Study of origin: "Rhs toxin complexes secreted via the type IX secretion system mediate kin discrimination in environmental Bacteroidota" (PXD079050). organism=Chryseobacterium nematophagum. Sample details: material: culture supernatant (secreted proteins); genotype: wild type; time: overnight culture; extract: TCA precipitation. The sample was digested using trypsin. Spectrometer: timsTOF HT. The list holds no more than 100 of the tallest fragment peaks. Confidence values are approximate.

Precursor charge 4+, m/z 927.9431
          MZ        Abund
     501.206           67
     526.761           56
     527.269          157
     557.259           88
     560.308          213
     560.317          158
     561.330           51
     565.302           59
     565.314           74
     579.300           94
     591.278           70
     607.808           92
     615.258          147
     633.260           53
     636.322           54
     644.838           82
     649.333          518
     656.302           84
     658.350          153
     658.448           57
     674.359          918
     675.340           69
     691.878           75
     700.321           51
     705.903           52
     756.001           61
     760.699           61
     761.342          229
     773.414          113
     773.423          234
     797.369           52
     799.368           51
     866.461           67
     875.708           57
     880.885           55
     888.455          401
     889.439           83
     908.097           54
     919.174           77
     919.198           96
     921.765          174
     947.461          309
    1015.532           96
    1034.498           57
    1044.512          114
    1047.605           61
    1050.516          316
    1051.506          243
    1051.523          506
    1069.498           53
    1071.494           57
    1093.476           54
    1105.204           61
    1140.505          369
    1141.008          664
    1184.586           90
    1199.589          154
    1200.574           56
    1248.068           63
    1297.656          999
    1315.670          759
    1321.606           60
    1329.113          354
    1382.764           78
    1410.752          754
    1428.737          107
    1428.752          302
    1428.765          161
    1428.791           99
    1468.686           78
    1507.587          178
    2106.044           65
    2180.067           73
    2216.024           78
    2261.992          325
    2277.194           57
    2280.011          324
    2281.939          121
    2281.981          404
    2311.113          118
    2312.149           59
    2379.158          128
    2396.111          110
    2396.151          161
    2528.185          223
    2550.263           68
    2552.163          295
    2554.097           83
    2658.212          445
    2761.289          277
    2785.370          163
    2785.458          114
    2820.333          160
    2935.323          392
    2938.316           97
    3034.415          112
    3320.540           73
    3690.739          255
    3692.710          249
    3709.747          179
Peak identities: 560.32 = y5 | 674.36 = y6 | 773.42 = y7 | 888.46 = y8 | 1051.52 = y9 | 656.30 = y11^2 | 2280.01 = y20 | 1140.51 = y20^2 | 2761.29 = y25 | 947.46 = b8 | 1044.51 = b9 | 579.30 = b10^2 | 607.81 = b11^2 | 1315.67 = b12 | 658.35 = b12^2 | 1428.75 = b13 | 2528.19 = b23 | 1329.11 = b24^2 | 2820.33 = b25 | 2935.32 = b26 | 3034.42 = b27 | 1034.50 = y9-NH3 | 2261.99 = y20-H2O | 1297.66 = b12-H2O | 649.33 = b12-H2O^2 | 1410.75 = b13-H2O | 2106.04 = b19-H2O | 2379.16 = b22-H2O | 501.21 = internal HYAE | 1141.01 = y20^2 isotope
Peptide: LLYGHYAEPLGTLPQADHFGESMEYDVNGNITR via the M+1 peak
Confidence in the match: 90%
Other candidates: none close
Mods: none | Bonds covered: 13 of 32 | Species: Chryseobacterium nematophagum | Observed mass: 3707.743 Da (M+1 peak)